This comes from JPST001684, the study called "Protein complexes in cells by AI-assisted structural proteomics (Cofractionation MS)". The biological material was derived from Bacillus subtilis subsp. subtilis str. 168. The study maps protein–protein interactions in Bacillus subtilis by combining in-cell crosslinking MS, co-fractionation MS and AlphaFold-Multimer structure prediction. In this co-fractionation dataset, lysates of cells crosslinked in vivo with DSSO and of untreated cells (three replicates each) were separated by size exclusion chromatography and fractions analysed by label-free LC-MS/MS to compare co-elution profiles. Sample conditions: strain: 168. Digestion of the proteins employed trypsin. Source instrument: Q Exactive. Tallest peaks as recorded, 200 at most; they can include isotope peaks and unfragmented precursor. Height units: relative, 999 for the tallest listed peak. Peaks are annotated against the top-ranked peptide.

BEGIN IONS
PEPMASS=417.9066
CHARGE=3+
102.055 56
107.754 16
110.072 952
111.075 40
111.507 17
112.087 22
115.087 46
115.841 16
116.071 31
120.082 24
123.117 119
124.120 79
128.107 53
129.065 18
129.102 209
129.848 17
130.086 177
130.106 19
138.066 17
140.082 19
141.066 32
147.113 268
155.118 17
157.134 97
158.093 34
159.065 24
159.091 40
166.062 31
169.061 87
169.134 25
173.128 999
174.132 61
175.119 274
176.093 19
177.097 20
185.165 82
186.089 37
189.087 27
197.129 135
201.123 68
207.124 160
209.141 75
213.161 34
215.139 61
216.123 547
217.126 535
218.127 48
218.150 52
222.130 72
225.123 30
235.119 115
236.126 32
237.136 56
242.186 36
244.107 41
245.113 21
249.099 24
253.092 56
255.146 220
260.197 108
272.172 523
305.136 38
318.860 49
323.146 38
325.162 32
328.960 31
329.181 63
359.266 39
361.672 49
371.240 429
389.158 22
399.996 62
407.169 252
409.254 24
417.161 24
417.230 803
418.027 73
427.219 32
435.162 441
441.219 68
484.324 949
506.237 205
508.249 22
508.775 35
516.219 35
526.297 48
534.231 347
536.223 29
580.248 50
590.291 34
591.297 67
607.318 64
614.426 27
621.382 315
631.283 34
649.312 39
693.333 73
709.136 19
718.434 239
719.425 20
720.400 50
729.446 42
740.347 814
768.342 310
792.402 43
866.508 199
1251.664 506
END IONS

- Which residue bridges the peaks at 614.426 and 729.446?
  Here the gap is 115.020, a match for aspartate (D) with its residue mass of 115.027.

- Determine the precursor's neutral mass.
  Using (m/z − 1.00728) × 3, the mass is 1250.698 Da.

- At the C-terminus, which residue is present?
  Lysine (K).

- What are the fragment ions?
  H immonium at 110.072 | H immonium isotope at 111.075 | y1-H2O at 129.102 | y1-NH3 at 130.086 | y1-H2O isotope at 130.106 | y1 at 147.113 | a2 at 173.128 | a2 isotope at 174.132 | b2 at 201.123 | y2-H2O at 242.186 | y2 at 260.197 | GQH internal at 323.146 | y3 at 359.266 | b5-NH3 at 506.237 | y10^2 at 526.297 | y6 at 614.426 | y7 at 729.446 | y8 at 866.508

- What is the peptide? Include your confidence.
  SLGQHDAAIVLK (confidence 99%)

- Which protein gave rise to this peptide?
  UDP-N-acetylglucosamine--N-acetylmuramyl-(pentapeptide) pyrophosphoryl-undecaprenol N-acetylglucosamine transferase (murG, P37585), residues 301 to 312.

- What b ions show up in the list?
  b2.

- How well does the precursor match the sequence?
  The calculated m/z is 417.9067, so the error is -0.3 ppm.